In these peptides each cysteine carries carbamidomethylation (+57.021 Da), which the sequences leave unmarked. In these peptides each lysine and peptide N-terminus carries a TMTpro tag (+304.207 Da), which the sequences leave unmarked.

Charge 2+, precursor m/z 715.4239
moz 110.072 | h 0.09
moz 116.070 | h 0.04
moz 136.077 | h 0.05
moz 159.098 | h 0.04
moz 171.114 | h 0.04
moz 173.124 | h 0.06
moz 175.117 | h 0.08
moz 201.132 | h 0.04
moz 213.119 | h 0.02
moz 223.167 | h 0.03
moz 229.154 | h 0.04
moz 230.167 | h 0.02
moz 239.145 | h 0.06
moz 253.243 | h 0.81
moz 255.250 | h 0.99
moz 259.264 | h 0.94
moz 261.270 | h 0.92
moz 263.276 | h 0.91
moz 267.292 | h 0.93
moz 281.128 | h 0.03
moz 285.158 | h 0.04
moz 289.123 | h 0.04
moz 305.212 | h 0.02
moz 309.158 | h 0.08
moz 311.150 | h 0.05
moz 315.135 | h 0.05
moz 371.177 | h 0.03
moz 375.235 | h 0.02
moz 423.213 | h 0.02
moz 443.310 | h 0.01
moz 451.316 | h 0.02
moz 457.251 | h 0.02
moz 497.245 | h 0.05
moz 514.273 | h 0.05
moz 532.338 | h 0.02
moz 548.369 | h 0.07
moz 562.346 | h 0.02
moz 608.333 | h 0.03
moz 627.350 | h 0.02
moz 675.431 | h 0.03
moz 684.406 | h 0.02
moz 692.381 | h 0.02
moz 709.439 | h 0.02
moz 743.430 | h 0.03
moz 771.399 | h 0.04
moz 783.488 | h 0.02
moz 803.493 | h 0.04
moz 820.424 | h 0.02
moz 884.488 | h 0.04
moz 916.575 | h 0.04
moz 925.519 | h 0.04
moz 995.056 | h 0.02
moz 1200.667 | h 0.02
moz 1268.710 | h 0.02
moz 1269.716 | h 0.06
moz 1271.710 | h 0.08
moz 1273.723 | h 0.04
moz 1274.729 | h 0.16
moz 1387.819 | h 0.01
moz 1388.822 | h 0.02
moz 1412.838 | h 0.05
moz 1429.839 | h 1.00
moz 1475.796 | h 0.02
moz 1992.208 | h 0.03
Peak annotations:
175.117	y1 +R
514.273	y5
627.350	y6 +L
925.519	y9 +GLQ
562.346	b3 +SLG
675.431	b4 +L
803.493	b5 +Q
916.575	b6 +L
497.245	y5-NH3
1429.839	p
305.212	tag ion
Match: SLGLQLPGGQR
Certainty: very likely
Also possible: n/a
Elemental formula: C56[13C]7H109N17[15N]2O18
Theoretical neutral mass: 1428.8374 Da
Error: -2.9 ppm
Intensity explained: 16%
Cleavages seen: 6 of 10
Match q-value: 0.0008
Neutral mass: 1428.833 Da

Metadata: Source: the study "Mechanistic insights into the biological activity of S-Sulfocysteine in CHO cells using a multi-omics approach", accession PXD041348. The sample analysed here came from Cricetulus griseus. Protease: trypsin. The peptides were measured on timsTOF Pro.